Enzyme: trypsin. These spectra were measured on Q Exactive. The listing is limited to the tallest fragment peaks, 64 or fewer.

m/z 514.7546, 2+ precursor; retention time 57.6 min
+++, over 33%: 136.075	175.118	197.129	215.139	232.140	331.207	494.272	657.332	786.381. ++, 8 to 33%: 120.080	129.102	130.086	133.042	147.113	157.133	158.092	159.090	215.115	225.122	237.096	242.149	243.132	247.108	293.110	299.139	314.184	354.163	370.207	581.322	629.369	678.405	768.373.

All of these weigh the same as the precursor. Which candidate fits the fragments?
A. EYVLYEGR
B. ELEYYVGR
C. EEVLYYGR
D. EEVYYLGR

The answer is ELEYYVGR, option B. Matched b and y ions stand at 3 for A, 7 for B, 2 for C and 2 for D.

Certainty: very high
Fragment annotation:
136.08 imm(Y)
158.09 y1-NH3
175.12 y1
215.12 y2-NH3
215.14 a2
225.12 b2-H2O
232.14 y2
243.13 b2
293.11 int. EY
314.18 y3-NH3
331.21 y3
354.16 b3-H2O
494.27 y4
657.33 y5
786.38 y6